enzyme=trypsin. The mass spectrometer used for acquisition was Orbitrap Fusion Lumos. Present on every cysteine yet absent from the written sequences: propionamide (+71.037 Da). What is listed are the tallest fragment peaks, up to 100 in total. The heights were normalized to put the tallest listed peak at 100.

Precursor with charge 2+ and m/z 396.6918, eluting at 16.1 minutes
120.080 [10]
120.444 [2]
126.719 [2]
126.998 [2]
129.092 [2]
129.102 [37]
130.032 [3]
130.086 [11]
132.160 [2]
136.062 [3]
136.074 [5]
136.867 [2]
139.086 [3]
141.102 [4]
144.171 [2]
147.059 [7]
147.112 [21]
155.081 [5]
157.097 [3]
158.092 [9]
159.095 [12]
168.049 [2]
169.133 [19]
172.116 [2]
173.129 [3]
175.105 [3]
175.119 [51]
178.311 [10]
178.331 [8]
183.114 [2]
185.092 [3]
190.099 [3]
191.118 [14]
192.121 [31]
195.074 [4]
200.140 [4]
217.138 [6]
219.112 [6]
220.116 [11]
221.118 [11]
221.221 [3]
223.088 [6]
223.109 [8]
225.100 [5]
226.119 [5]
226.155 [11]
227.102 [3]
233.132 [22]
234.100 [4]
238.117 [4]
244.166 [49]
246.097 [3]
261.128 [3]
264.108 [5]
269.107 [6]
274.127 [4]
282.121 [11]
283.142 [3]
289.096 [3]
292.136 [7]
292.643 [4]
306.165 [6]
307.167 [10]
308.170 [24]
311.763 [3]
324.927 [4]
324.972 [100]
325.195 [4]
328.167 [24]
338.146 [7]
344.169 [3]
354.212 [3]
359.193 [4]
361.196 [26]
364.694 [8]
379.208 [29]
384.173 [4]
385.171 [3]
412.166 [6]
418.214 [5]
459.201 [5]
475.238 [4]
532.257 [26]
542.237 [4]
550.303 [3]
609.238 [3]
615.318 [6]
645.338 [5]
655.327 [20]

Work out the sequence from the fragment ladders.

The precursor's neutral mass is 791.369 Da, given m/z 396.6918 and charge 2+.

The y series is read from the C-terminus and starts from water plus a proton (19.018):
y1 147.112: +128.094 = K
y2 244.166: +97.054 = P
y3 418.214: +174.048 = C(+71.04)
y4 475.238: +57.024 = G
y5 532.257: +57.019 = G
y6 645.338: +113.081 = L/I
Gap from the last y ion to MH+: 147.04 = M(+15.99)

Match: M(ox)LGGCPK, calculated mass 791.367 Da. Note that the steps do not separate L from I.

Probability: 99%
Peak annotations: {"y1 +K": 147.112, "y2 +P": 244.166, "y3 +C": 418.214, "y4 +G": 475.238, "y4++": 238.117, "y5 +G": 532.257, "y6 +L": 645.338, "b2 +M(ox)L": 261.128, "y1-H2O": 129.102, "y1-NH3": 130.086, "y2-H2O": 226.155, "a2": 233.132, "precursor-CH4SO++": 364.694}